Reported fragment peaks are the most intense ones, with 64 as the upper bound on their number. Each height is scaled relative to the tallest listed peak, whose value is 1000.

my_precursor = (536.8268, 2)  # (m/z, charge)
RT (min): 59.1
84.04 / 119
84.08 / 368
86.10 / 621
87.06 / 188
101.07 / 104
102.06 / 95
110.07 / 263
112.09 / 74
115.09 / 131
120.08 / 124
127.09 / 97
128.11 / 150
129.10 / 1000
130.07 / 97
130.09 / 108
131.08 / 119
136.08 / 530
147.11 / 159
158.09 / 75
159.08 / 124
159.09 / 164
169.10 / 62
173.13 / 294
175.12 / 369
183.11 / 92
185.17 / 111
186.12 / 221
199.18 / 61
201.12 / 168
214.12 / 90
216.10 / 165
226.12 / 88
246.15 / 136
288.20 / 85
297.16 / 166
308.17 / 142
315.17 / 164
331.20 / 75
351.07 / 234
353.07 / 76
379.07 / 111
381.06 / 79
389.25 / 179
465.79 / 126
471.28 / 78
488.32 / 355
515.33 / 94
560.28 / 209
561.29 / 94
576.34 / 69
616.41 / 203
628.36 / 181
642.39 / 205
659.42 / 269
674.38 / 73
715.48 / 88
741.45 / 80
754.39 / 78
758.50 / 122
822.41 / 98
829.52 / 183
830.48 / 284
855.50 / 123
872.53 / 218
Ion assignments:
m/z 175.12: y1+ +R
m/z 288.20: y2+ +L
m/z 389.25: y3+ +T
m/z 488.32: y4+ +V
m/z 659.42: y5+ +K[Carbamyl]
m/z 758.50: y6+ +V
m/z 872.53: y7+ +N
m/z 201.12: b2+ +VT
m/z 315.17: b3+ +N
m/z 158.09: y1-NH3+
m/z 642.39: y5-NH3+
m/z 855.50: y7-NH3+
m/z 183.11: b2-H2O+
m/z 297.16: b3-H2O+
m/z 173.13: a2+
m/z 86.10: immonium L/I
m/z 87.06: immonium N
m/z 112.09: immonium R-NH3
Candidate: VTNVK[Carbamyl]VTLR [90%]
Mods: carbamylation on K5; Molecular formula: C46H85N15O14; Monoisotopic mass: 1071.6400 Da; Precursor mass error: -0.9 ppm; Backbone bonds with an ion: 7 of 8; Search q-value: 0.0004; Source protein: Heat shock protein 75 kDa, mitochondrial (TRAP1, Q12931); Order taken from the database: V1-T2

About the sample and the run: Source species: Homo sapiens. The sample: strain: SH-SY5Y; material: cells; genotype: stably expressing Tau minigene; treatment: Tau minigene pre-mRNA probe pull-down; extract: RNA antisense purification after UV crosslinking. Digestion of the proteins employed trypsin. Instrument: Q Exactive HF, HCD.